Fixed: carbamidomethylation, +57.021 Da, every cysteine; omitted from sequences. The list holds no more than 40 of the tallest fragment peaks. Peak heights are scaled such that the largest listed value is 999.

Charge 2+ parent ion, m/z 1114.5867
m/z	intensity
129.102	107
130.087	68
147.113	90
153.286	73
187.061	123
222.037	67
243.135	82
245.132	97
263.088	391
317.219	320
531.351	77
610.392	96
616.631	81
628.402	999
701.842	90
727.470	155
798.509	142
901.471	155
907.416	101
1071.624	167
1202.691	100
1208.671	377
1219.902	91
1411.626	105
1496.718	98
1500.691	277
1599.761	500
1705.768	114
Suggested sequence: MMITSQDVLHSWAVPTLGLK selected as M+1, 90%
PTMs: none
Formula: C100H163N25O28S2
Calculated monoisotopic mass: 2226.1541 Da
Matched intensity: 75%
Bond coverage: 9 of 19
Protein: Cytochrome c oxidase subunit 2 (MT-CO2, P00403)
Location: 152-171
Observed mass: 2227.159 Da (M+1 peak)
Peak annotations: y6 628.402, b14 1599.761, b2 263.088, y11 1208.671, y3 317.219, b13 1500.691, y10 1071.624, y7 727.470, y8 798.509, y1-H2O 129.102, int. MI 245.132, y6-H2O 610.392, y1 147.113, y5 531.351, y1-NH3 130.087

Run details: This sample is of Homo sapiens origin. Experimental condition: strain: HEK293; material: cells; method: affinity purification LC-MS/MS, Q Exactive. The peptides result from digestion with trypsin. Fragmentation: HCD.